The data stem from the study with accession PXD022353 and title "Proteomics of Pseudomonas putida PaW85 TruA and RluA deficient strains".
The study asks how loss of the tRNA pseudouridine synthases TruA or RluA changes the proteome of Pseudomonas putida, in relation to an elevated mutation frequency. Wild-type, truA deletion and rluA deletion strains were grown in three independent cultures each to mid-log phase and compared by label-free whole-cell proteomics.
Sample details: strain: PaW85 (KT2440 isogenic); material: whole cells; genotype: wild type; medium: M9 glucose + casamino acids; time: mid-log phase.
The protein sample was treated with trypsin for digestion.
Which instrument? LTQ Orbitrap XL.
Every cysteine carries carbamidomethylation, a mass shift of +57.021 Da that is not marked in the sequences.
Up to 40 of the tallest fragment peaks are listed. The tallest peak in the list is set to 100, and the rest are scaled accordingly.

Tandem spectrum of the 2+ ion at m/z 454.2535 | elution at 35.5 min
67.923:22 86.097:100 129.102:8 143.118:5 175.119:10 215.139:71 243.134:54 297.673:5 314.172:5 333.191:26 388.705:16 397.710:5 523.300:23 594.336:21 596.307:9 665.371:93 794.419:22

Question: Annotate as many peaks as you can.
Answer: [(86.10, "immonium L/I"), (175.12, "y1"), (215.14, "a2"), (243.13, "b2"), (297.67, "y5(2+)"), (314.17, "b3"), (333.19, "y6(2+)"), (388.71, "y7-H2O(2+)"), (397.71, "y7(2+)"), (523.30, "y4"), (594.34, "y5"), (665.37, "y6"), (794.42, "y7")]

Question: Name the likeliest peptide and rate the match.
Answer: LEAAGYKR (99%)

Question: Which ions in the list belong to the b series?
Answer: b2 and b3.

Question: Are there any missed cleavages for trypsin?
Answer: 1, on the C-terminal side of K7.